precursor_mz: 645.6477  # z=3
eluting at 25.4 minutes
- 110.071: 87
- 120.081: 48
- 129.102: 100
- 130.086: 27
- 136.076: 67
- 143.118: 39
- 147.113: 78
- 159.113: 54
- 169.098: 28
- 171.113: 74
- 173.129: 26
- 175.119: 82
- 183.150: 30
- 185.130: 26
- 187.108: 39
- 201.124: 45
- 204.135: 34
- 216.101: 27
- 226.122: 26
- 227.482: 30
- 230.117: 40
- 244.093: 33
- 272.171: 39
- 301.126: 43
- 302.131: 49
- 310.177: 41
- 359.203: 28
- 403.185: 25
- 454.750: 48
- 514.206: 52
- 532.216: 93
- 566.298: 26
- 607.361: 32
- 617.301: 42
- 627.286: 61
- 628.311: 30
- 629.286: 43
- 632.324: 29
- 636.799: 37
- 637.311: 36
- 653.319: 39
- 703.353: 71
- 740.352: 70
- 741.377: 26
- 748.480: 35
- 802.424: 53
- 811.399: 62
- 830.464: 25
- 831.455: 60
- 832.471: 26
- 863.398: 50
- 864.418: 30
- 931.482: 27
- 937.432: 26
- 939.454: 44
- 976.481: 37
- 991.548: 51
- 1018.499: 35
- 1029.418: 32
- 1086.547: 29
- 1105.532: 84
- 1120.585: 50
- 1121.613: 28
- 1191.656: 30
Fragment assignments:
- 110.071: H immonium
- 120.081: F immonium
- 129.102: y1-H2O
- 130.086: y1-NH3
- 147.113: y1
- 183.150: a2
- 187.108: y2-NH3
- 204.135: y2
- 566.298: y6
- 653.319: y7
- 740.352: y8
- 811.399: y9
- 864.418: y10-H2O
- 939.454: y11
Matches:
1. LPQQSHSAFGAASSASGFGK	0.90
Modified residues: none | Chemical formula: C84H127N25O28 | Calculated mass: 1933.9282 Da | Intensity explained: 25% | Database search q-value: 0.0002 | Order taken from the database: L1-F9, G10-A11, A15-F18

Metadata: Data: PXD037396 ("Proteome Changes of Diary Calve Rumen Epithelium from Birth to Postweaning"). Sample source (organism): Bos taurus. Recorded for this sample: strain: Holstein; material: rumen epithelium. Protein digestion was performed with trypsin. Fragmentation was carried out by HCD, with Q Exactive HF as the instrument.